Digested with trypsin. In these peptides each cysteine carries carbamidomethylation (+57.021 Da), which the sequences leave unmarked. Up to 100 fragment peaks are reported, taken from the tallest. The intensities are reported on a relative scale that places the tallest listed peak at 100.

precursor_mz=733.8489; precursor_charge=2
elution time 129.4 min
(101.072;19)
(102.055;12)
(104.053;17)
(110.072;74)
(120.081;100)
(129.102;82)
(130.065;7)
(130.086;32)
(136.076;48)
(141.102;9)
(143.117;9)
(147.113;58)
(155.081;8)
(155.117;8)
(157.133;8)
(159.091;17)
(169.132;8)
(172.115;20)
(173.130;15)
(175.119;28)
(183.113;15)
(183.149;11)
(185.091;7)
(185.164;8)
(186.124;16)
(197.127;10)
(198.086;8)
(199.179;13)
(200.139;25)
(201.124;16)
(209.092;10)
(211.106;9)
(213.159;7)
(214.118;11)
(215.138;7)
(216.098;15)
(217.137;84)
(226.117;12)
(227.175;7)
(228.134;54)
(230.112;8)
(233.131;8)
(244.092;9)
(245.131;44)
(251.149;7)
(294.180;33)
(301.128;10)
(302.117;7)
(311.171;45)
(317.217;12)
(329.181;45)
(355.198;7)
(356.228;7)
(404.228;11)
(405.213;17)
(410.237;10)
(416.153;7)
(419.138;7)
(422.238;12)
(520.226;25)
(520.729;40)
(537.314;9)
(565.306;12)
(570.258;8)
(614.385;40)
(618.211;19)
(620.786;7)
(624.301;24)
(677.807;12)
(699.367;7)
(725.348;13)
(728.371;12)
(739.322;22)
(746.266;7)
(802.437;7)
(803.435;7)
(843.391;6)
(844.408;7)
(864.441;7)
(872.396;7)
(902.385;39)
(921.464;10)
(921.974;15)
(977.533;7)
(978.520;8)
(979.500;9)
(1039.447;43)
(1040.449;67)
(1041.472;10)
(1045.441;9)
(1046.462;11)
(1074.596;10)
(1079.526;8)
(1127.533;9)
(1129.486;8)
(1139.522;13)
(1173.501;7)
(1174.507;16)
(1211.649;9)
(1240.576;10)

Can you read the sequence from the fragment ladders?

Precursor (2+) at m/z 733.8489: neutral mass 1465.683 Da.

From the C-terminus, the y series, with water plus one proton (19.018) as its origin:
y1 147.113: +128.095 = K
y2 294.180: +147.067 = F
y3 422.238: +128.058 = Q
y5 624.301: +202.063 = a mass that would fit A + M, or D + S
y6 739.322: +115.021 = D
y7 902.385: +163.063 = Y
y8 1039.447: +137.062 = H
MH+ - last y ion: 427.24 = a stretch of undetermined residues

b series, read from the N-terminus, beginning at a proton (1.007):
b2 228.134: +227.127 = a mass that would fit A + R, or L/I + N, or Q + V
b3 329.181: +101.047 = T
b5 565.306: +236.125 = a mass that would fit H + V
b6 728.371: +163.065 = Y
b7 843.391: +115.020 = D
b(n) 1173.501: +330.110 = a stretch of undetermined residues
Mass difference, last b ion to MH+ minus H2O: 275.18 = a mass that would fit F + K

Given the precursor mass, the b ion at 329.181 and the y ion at 1039.447 break bonds that are 99.07 apart: V

Partial sequence: <227.127>TVHYD<202.063>QFK.

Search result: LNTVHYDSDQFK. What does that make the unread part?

The gap of 227.127 is LN, calculated 227.127.
The gap of 202.063 is SD, calculated 202.059.
Total: 1465.684 Da calculated, 1465.683 Da from the precursor.

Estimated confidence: 99%
Ions assigned:
- 120.081: imm(F)
- 129.102: y1-18
- 110.072: imm(H)
- 147.113: y1
- 228.134: b2
- 136.076: imm(Y)
- 311.171: b3-18
- 329.181: b3
- 1039.447: y8
- 902.385: y7
- 294.180: y2
- 130.086: y1-17
- 200.139: a2
- 520.226: y8(2+)
- 624.301: y5
- 739.322: y6
- 101.072: imm(Q)
- 405.213: y3-17
- 201.124: internal TV
- 216.098: internal NT
- 183.113: internal TV-18
- 173.130: internal TV-28
- 728.371: b6
- 565.306: b5
- 422.238: y3
- 404.228: y3-18
- 410.237: b4-18
- 301.128: internal HY
- 537.314: a5
- 211.106: b2-17
- 244.092: internal DQ
- 198.086: internal NT-18
- 1173.501: b10
- 416.153: internal HYD
- 843.391: b7